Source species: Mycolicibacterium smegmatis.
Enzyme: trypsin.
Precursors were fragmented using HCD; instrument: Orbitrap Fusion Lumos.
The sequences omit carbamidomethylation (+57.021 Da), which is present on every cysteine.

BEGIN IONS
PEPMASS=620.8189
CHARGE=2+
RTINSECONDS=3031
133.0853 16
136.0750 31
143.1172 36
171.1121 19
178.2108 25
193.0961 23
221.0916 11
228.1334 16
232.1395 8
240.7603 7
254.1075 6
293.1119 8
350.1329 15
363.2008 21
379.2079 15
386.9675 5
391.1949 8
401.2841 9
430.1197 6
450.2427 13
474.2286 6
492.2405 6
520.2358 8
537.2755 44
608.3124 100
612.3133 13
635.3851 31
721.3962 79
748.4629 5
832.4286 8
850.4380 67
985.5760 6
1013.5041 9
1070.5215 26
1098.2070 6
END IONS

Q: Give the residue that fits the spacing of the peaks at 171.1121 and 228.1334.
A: The distance between the peaks is 57.0213, which fits the residue mass of glycine (G), 57.0215.

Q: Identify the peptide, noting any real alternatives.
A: GLGYEIASAFGR - 0.99

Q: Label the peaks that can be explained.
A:
136.08	immonium Y
143.12	a2
171.11	b2
193.10	int GY-CO
221.09	int GY
228.13	b3
232.14	y2
293.11	int YE
350.13	int GYE
363.20	a4
379.21	y3
391.19	b4
450.24	y4
492.24	a5
520.24	b5
537.28	y5
608.31	y6
721.40	y7
832.43	y8-H2O
850.44	y8
1013.50	y9
1070.52	y10

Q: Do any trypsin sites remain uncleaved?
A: No, none.

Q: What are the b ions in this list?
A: b2, b3, b4 and b5.

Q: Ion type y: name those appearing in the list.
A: y2, y3, y4, y5, y6, y7, y8, y9 and y10.